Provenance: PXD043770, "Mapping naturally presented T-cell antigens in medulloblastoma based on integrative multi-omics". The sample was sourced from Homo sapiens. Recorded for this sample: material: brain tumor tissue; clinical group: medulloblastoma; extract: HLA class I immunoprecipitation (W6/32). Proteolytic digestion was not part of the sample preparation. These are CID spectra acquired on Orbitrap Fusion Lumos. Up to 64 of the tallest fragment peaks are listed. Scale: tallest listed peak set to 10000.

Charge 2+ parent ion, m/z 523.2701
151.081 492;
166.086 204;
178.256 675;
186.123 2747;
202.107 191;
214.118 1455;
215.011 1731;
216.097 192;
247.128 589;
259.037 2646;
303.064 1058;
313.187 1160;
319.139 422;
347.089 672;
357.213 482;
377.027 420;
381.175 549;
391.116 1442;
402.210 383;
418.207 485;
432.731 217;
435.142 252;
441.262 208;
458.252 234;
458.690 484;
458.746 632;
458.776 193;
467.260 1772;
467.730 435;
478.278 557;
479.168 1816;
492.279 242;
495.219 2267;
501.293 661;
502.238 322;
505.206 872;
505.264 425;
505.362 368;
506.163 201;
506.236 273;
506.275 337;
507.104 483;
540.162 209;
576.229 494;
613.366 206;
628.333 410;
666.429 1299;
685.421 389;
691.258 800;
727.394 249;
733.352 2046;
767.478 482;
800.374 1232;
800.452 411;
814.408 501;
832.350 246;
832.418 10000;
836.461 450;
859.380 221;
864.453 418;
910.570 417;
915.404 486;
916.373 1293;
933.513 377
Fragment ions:
| m/z | ion |
|---|---|
| 186.12 | a_2 |
| 214.12 | b_2 |
| 313.19 | b_3 |
| 319.14 | y_2 |
| 418.21 | y_3 |
| 432.73 | b_8^2 |
| 628.33 | b_6 |
| 727.39 | b_7 |
| 733.35 | y_6 |
| 814.41 | y_7-H2O |
| 832.42 | y_7 |
| 836.46 | a_8 |
| 864.45 | b_8 |
Possible sequences:
* NVVDTVVHY (prob. 99%)
Molecular formula: C47H72N12O15
Share of listed intensity explained: 38%
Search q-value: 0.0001
Source protein: Perilipin-1 (PLIN1, O60240)
Position in protein: 393-401
Precursor neutral mass: 1044.526 Da
Stretches of unproven order: N1-V2, D4-V6